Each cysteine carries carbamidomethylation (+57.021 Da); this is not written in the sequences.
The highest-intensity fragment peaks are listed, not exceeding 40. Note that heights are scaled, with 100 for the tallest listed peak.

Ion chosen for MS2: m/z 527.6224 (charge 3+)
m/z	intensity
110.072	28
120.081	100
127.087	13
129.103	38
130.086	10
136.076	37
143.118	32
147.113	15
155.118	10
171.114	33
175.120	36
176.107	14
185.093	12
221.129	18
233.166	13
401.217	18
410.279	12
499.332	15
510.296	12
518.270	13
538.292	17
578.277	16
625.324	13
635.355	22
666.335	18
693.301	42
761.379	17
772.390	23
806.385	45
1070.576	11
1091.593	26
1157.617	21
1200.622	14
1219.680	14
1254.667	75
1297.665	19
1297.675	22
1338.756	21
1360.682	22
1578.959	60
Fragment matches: 110.072 [immonium H]; 136.076 [immonium Y]; 143.118 [a2]; 171.114 [b2]; 175.120 [y1]; 401.217 [y3]; 666.335 [y5]; 1200.622 [y9]; 1297.665 [y10]
Matches: {"AVLPSLYK(carb)QHPER": "35%", "(carb)-AVLPSLYKQHPER": "15%"}

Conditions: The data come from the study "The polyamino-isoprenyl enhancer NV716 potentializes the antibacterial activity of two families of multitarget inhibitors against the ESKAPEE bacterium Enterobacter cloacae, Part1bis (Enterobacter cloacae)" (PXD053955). Sample: Enterobacter cloacae. Experimental condition: strain: ATCC 23355; material: cell lysate; extract: streptavidin enrichment of click-labelled proteins. Peptides were generated by digestion with trypsin. The experiment used Q Exactive Plus as its mass spectrometer. Charge deconvolution was applied to those fragments whose charge was readable.